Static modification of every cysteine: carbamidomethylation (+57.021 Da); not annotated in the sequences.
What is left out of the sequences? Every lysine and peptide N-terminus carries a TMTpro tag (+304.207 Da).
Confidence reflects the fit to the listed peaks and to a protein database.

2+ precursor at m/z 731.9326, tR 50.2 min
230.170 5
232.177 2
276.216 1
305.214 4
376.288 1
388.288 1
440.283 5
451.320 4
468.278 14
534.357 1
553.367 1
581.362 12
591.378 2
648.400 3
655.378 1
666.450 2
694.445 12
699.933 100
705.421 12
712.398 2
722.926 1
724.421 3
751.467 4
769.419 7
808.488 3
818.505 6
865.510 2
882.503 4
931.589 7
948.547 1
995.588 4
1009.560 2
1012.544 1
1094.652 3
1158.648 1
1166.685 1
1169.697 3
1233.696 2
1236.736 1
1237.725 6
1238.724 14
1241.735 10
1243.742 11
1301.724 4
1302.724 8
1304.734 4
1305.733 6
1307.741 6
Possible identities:
1. YLLGGGM(ox)K, very high, 99%
Molecular formula: C54[13C]14H113N11[15N]4O17S
Theoretical neutral mass: 1461.8511 Da
Precursor mass error: -0.3 ppm
Cleavages seen: 7 of 7
Measured neutral mass: 1461.851 Da
Cleavage: one end was not made by the enzyme
Annotation:
230.170 5 unknown
232.177 2 unknown
276.216 1 unknown
305.214 4 tag ion
376.288 1 unknown
388.288 1 unknown
440.283 5 a1+
451.320 4 y1+
468.278 14 b1+
534.357 1 y2-CH4SO+
553.367 1 a2+
581.362 12 b2+
591.378 2 y3-CH4SO+
648.400 3 y4-CH4SO+
655.378 1 y3+
666.450 2 a3+
694.445 12 b3+
699.933 100 precursor-CH4SO++
705.421 12 y5-CH4SO+
712.398 2 y4+
722.926 1 precursor-H2O++
724.421 3 unknown
751.467 4 b4+
769.419 7 y5+
808.488 3 b5+
818.505 6 y6-CH4SO+
865.510 2 b6+
882.503 4 y6+
931.589 7 y7-CH4SO+
948.547 1 b7-CH4SO+
995.588 4 y7+
1009.560 2 unknown
1012.544 1 b7+
1094.652 3 unknown
1158.648 1 unknown
1166.685 1 unknown
1169.697 3 unknown
1233.696 2 unknown
1236.736 1 unknown
1237.725 6 unknown
1238.724 14 unknown
1241.735 10 unknown
1243.742 11 unknown
1301.724 4 unknown
1302.724 8 unknown
1304.734 4 unknown
1305.733 6 unknown
1307.741 6 unknown

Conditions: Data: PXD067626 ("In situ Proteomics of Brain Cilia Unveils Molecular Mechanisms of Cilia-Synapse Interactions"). Material from Mus musculus was analysed. Sample details: extract: streptavidin-enriched biotinylated proteins; fraction: fraction 11. The peptides come from proteins digested with trypsin. The experiment used HCD for fragmentation.